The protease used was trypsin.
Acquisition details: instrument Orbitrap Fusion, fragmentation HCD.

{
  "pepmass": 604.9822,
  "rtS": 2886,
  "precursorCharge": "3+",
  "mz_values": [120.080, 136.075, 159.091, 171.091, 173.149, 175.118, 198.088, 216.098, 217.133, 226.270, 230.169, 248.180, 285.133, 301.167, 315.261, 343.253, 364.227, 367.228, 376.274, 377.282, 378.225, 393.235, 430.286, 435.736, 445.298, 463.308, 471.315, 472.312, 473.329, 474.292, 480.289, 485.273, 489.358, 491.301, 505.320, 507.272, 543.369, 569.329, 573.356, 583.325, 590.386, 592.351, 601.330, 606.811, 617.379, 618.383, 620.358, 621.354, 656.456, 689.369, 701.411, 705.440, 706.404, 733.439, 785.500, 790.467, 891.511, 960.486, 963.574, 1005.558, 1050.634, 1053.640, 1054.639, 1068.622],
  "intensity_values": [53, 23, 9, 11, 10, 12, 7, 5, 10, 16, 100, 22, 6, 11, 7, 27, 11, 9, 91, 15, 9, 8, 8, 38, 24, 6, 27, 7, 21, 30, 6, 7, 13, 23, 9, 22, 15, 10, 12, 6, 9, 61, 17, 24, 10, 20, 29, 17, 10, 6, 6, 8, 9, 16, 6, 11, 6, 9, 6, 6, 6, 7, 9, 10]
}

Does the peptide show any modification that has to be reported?
Yes. To report: a TMT 6/10/11-plex tag on the N-terminus and a TMT 6/10/11-plex tag on K11.

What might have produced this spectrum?
  (+229.16)-HFSIMDFNSEK(+229.16) (confidence 0.99)

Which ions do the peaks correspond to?
- F immonium, 120.080
- cleaved tag, 230.169
- b3++, 301.167
- b1, 367.228
- y1, 376.274
- y2, 505.320
- b3-H2O, 583.325
- y3, 592.351
- b3, 601.330
- y8++, 606.811
- y4-NH3, 689.369
- y4, 706.404
- b6, 960.486

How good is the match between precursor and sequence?
Compared with the calculated m/z (604.9833), the error amounts to -1.9 ppm.